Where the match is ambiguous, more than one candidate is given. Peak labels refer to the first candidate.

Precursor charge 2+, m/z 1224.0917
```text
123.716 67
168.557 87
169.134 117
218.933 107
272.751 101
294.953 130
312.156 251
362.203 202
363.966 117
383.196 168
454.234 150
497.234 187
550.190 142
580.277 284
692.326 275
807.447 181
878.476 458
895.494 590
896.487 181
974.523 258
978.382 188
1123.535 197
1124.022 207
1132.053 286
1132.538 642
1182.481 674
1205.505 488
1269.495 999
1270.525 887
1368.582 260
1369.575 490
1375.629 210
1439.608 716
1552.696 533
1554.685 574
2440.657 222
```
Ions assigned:
m/z 362.203: y3 +SQK
m/z 692.326: y6 +NTD
m/z 1182.481: y11
m/z 1269.495: y12 +S
m/z 1368.582: y13 +V
m/z 1439.608: y14 +A
m/z 1552.696: y15 +L
m/z 1132.053: y22²⁺
m/z 895.494: b9
m/z 1205.505: y12-CH4SO
m/z 1123.535: y22-NH3²⁺
m/z 878.476: b9-NH3
m/z 312.156: int PVD
m/z 383.196: int PVDA
m/z 497.234: int PVDAN
Putative peptide: AIPVDANTLLAVSGM[Oxidation]NGDNTDSQK (0.90)
PTMs: oxidation on M15
Precursor mass error: +1.7 ppm
Cleavages seen: 8 of 23
From protein: Nuclear receptor subfamily 2 group E member 1 (NR2E1, Q9Y466)
Taxon: Homo sapiens
Neutral mass: 2446.169 Da
Stretches of unproven order: A1-I2, P3-L9, G14-D18, N19-D21, S22-K24

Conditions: The sample derives from Homo sapiens. Peptides were fragmented with HCD.